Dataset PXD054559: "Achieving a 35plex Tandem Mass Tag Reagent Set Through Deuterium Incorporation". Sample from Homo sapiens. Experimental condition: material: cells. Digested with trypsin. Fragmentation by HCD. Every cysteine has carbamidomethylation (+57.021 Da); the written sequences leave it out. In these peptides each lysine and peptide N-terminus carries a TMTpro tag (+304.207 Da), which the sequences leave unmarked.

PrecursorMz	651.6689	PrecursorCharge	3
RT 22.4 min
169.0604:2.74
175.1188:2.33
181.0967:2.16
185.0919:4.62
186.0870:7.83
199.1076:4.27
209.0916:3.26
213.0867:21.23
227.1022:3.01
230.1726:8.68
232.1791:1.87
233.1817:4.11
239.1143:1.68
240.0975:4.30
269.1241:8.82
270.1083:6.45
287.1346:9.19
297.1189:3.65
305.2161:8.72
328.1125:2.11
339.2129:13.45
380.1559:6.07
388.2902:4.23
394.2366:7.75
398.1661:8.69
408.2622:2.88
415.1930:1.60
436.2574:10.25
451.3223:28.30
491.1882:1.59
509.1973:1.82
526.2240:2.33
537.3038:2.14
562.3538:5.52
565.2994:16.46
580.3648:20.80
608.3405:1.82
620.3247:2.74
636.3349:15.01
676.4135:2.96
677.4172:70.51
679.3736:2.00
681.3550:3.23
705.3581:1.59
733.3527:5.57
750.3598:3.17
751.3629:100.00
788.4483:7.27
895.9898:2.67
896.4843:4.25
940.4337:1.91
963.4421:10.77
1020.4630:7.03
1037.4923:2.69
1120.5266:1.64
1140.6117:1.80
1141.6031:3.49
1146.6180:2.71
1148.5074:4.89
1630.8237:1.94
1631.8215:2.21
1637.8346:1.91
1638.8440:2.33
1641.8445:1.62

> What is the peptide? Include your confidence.
MEADPDGQQPEK
Chance of being right: 0.99

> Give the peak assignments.
m/z 451.3223: y1
m/z 580.3648: y2
m/z 677.4172: y3
m/z 339.2129: y3++
m/z 436.2574: b1
m/z 565.2994: b2
m/z 636.3349: b3
m/z 751.3629: b4
m/z 963.4421: b6
m/z 1020.4630: b7
m/z 562.3538: y2-H2O
m/z 788.4483: y4-NH3
m/z 394.2366: y4-H2O++
m/z 733.3527: b4-H2O
m/z 408.2622: a1
m/z 537.3038: a2
m/z 608.3405: a3
m/z 185.0919: DP-CO internal
m/z 186.0870: GQ internal
m/z 199.1076: PE-CO internal
m/z 209.0916: PE-H2O internal
m/z 213.0867: DP internal
m/z 227.1022: PE internal
m/z 270.1083: PDG internal
m/z 328.1125: DPD internal
m/z 398.1661: PDGQ internal
m/z 526.2240: PDGQQ internal
m/z 305.2161: whole tag

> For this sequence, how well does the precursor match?
The calculated m/z equals 651.6675; accordingly, the error equals +2.2 ppm.